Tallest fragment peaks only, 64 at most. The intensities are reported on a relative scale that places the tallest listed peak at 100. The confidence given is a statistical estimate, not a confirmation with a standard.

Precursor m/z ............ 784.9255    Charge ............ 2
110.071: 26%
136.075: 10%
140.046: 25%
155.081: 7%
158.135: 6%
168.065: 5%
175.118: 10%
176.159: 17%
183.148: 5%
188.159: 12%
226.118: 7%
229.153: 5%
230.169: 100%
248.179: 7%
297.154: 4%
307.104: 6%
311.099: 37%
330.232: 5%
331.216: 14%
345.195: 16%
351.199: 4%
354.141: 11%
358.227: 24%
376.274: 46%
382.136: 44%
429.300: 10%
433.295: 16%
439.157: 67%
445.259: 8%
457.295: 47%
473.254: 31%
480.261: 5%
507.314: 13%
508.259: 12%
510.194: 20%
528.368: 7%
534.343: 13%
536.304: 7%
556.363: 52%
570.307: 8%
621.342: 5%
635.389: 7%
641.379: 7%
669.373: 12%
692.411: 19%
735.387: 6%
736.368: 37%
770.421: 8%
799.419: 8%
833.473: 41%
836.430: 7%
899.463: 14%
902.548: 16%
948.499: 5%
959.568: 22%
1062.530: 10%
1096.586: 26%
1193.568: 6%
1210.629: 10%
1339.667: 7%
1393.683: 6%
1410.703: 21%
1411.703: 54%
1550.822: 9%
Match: [TMT6plex]-ENPVTEYMK[TMT6plex]
Estimated confidence: near certain, 99%
Other possibilities: none found
Calculated mass: 1567.8322 Da
Intensity explained: 29%
Bond coverage: 8 of 8
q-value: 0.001
Protein's organism: Nematostella vectensis
Neutral mass: 1567.836 Da
Residues the ladder does not order: none
Identified fragments: imm. Y (136.075), cleaved tag (230.169), a1 (331.216), y1 (376.274), a2 (445.259), b2 (473.254), y2 (507.314), b3 (570.307), a4 (641.379), b4 (669.373), b5 (770.421), y4 (799.419), b6 (899.463), b7 (1062.530), y7 (1096.586), b8 (1193.568), y8 (1210.629)

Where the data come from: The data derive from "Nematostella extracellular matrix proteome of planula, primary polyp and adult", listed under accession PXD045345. The sample originates from Nematostella vectensis. Digestion: trypsin. The instrument in this experiment was Q Exactive.